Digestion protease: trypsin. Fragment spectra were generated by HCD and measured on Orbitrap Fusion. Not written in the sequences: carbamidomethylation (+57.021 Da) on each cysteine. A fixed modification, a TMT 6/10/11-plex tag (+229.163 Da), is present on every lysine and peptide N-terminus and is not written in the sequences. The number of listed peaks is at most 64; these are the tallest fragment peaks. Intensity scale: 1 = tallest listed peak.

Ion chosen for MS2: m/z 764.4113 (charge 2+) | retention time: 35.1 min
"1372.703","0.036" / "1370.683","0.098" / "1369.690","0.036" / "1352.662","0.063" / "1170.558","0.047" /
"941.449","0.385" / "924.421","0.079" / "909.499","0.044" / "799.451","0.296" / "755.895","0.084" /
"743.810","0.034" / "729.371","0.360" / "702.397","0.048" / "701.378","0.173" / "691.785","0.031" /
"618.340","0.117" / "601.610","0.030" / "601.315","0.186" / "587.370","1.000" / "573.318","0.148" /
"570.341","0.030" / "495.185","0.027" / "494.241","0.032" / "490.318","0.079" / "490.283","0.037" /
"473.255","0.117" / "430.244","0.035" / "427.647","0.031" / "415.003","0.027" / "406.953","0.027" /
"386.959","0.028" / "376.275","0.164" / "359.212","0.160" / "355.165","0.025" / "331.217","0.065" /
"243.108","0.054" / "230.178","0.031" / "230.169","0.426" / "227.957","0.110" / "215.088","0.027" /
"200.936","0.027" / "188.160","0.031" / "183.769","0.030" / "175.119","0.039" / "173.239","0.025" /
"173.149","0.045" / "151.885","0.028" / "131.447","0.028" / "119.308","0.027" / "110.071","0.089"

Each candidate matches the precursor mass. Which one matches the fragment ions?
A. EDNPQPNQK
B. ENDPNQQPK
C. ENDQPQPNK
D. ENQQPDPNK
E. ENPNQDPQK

Selected: D, ENQQPDPNK. Totals of matched b and y ions: 2 for A, 3 for B, 6 for C, 10 for D and 3 for E.

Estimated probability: 0.99
Assignments: 376.275 y1; 490.318 y2; 587.370 y3; 702.397 y4; 799.451 y5; 359.212 b1; 473.255 b2; 601.315 b3; 729.371 b4; 941.449 b6; 570.341 y3-NH3; 909.499 y6-H2O; 924.421 b6-NH3; 331.217 a1; 573.318 a3; 701.378 a4; 755.895 p-NH3++; 243.108 int(NQ); 230.169 intact tag